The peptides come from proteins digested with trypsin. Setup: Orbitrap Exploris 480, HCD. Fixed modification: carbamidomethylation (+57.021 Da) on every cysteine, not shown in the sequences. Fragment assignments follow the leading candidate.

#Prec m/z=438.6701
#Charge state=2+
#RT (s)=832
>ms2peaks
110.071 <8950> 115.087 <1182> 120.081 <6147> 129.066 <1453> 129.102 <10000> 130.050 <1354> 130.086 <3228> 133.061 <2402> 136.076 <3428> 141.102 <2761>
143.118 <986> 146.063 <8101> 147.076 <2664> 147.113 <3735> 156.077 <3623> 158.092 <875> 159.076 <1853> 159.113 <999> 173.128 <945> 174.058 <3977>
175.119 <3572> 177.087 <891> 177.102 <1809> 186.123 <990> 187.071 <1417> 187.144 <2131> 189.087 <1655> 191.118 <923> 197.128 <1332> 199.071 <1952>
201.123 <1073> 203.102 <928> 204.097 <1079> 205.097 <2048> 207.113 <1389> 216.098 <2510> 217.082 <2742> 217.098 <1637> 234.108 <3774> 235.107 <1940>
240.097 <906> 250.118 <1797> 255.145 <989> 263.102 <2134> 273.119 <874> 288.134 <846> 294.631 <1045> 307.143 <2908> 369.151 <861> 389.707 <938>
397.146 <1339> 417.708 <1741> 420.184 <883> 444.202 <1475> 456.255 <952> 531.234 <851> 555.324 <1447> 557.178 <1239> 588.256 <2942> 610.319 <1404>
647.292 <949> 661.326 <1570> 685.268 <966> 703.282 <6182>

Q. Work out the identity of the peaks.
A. [(147.113, "y1"), (307.143, "y2"), (444.202, "y3"), (531.234, "y4"), (588.256, "y5"), (294.631, "y5++"), (703.282, "y6"), (174.058, "b1"), (129.102, "y1-H2O"), (130.086, "y1-NH3"), (685.268, "y6-H2O"), (146.063, "a1"), (397.146, "int DGSH"), (110.071, "imm H")]

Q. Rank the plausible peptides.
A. [Acetyl]-MDGSHCK
Estimated probability: 0.99
Not ruled out: nothing close

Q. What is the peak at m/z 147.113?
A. The signal at m/z 147.113 corresponds to y1, namely the last residue (K), charge 1+.